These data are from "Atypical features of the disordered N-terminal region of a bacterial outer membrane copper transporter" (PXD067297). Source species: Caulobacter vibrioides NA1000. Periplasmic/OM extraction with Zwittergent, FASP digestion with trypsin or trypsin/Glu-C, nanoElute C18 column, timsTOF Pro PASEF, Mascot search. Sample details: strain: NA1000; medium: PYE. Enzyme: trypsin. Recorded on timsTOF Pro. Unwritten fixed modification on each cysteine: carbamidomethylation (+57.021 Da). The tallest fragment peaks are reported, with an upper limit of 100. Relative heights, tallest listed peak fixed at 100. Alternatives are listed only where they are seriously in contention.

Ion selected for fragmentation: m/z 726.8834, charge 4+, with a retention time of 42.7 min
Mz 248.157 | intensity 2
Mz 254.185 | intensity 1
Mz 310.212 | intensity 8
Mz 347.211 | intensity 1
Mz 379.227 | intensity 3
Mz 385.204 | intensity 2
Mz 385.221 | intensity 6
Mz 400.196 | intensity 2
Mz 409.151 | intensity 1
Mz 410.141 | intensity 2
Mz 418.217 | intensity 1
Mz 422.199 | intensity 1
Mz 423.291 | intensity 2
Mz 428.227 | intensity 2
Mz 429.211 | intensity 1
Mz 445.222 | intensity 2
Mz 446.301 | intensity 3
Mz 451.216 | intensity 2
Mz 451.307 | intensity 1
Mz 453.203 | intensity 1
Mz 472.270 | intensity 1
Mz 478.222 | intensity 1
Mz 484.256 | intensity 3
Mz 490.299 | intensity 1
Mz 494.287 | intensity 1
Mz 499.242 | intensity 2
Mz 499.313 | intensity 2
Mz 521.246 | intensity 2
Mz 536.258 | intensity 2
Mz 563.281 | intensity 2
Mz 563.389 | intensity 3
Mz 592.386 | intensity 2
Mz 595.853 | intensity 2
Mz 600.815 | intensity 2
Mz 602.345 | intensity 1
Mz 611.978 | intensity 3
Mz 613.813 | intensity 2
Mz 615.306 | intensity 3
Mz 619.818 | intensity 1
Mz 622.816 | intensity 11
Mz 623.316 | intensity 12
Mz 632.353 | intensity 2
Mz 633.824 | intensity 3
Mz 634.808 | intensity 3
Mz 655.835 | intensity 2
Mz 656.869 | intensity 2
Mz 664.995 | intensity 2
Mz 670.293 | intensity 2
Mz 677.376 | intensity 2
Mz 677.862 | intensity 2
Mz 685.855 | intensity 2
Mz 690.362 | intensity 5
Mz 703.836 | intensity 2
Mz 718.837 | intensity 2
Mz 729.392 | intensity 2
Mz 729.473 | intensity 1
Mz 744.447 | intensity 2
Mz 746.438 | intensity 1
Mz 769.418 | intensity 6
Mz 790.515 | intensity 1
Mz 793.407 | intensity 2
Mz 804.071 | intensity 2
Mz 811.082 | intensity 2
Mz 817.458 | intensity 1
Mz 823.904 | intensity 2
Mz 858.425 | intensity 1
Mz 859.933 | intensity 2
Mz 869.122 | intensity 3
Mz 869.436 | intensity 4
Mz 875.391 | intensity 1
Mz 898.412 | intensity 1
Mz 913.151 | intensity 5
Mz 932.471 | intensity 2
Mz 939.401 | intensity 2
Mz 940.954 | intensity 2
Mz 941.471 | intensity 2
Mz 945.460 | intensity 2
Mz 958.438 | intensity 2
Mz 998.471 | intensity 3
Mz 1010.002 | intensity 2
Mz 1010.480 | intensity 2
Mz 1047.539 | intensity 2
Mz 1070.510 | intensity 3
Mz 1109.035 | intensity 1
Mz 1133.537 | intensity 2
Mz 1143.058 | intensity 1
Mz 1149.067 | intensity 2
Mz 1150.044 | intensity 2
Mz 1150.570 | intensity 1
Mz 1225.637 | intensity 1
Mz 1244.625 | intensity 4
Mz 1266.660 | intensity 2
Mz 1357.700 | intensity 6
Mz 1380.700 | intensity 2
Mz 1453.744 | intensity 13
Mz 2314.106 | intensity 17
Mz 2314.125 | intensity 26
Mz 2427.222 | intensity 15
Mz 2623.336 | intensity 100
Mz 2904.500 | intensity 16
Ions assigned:
248.157: y2
446.301: y4
632.353: y6
769.418: y7
385.221: y7++
932.471: y8
1244.625: y11
622.816: y11++
1357.700: y12
1109.035: y20++
2314.125: y21
2427.222: y22
2623.336: y24
379.227: b4
613.813: y11-H2O++
1453.744: y14-H2O
1149.067: y21-NH3++
254.185: a3
2904.500: precursor
310.212: IPV internal
385.204: GEVV internal
400.196: VHY internal
409.151: YNM internal
670.293: PTNYHG internal
623.316: y11++ isotope
Top hit: APIPVLPTVHYNMGGIPTNYHGEVVTK
Confidence: 90%
Modifications: none
Chemical formula: C133H206N34O37S
Theoretical neutral mass: 2903.5004 Da
Share of listed intensity explained: 61%
Bonds covered: 12 of 26
Source protein: Succinate dehydrogenase flavoprotein subunit (CCNA_03642, A0A0H3CCQ9)
Location: 346-372
Taxon: Caulobacter vibrioides
Measured neutral mass: 2903.504 Da